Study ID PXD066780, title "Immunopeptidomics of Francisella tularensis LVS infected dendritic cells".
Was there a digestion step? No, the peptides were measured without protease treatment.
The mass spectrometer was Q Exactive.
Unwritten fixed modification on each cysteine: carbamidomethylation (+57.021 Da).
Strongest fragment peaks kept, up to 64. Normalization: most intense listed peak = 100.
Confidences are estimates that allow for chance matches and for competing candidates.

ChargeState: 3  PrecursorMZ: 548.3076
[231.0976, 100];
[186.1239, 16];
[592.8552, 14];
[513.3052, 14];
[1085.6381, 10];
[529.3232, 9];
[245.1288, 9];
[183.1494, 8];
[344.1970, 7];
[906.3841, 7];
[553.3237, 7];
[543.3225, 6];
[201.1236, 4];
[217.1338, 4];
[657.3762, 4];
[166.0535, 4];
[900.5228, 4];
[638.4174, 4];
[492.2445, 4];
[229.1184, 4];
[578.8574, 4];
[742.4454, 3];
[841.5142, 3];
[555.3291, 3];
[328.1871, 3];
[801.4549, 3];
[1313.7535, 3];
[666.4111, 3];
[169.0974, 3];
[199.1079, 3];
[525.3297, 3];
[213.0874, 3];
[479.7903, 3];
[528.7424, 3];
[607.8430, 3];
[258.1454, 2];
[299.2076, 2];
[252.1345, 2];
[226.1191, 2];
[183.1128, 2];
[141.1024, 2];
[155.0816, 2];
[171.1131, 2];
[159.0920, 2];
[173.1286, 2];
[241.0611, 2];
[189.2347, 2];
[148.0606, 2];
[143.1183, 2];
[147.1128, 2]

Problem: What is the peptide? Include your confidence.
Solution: GKIDVKTPFVVEVPD - 99%

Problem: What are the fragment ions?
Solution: b3-H2O++ (141.1024) | b2-NH3+ (169.0974) | b2+ (186.1239) | b4-NH3++ (199.1079) | internal ID-CO (201.1236) | y2-H2O+ (213.0874) | internal PF-CO (217.1338) | internal ID (229.1184) | y2+ (231.0976) | internal PF (245.1288) | b3+ (299.2076) | internal IDV (328.1871) | internal PFV (344.1970) | b5+ (513.3052) | b10++ (543.3225) | b11++ (592.8552) | b12++ (657.3762) | b7+ (742.4454) | b10+ (1085.6381) | b12+ (1313.7535)

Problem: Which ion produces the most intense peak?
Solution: The peak at m/z 231.0976 is the ion y2+, which here means the last 2 residues (PD), charge 1+.

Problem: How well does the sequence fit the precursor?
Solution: We calculate m/z 548.3065, so the error is +1.9 ppm.

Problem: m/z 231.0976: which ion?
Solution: m/z 231.0976 is labelled y2+, which refers to the last 2 residues (PD), charge 1+.

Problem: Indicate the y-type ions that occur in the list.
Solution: y2.